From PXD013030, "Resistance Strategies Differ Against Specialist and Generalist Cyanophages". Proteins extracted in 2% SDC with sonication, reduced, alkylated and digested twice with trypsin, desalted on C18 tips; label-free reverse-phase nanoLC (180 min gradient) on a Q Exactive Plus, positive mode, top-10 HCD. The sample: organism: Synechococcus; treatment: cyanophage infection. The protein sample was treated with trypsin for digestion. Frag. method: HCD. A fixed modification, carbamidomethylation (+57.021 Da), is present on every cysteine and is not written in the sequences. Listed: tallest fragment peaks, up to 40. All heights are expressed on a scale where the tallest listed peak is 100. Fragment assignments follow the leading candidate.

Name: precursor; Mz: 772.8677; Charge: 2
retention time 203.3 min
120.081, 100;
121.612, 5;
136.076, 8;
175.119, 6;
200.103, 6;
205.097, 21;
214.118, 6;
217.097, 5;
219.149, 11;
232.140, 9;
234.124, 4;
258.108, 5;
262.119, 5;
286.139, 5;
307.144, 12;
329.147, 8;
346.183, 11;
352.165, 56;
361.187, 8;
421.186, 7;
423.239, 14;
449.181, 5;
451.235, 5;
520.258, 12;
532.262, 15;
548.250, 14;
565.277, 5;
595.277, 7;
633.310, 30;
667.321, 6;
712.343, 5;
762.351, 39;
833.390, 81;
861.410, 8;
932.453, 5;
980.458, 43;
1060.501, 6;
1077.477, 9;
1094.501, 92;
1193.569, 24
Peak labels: y1 at 175.119, y2 at 232.140, y3 at 346.183, y4 at 532.262, y5 at 633.310, y6 at 762.351, y7 at 833.390, y8 at 980.458, y9 at 1094.501, y10 at 1193.569, b2 at 205.097, b3 at 352.165, b4 at 451.235, b5 at 565.277, b6 at 712.343, y9-NH3 at 1077.477, b5-NH3 at 548.250, a4 at 423.239, VN internal at 214.118, NF-CO internal at 234.124, NF internal at 262.119, FVN internal at 361.187, imm(F) at 120.081
Leading candidate: FGFVNFAETWNGR
Estimated confidence: almost certain, 99%
Modifications: none
Chemical formula: C73H97N19O19
Calculated mass: 1543.7208 Da
Bonds covered: 11 of 12
Order taken from the database: F1-G2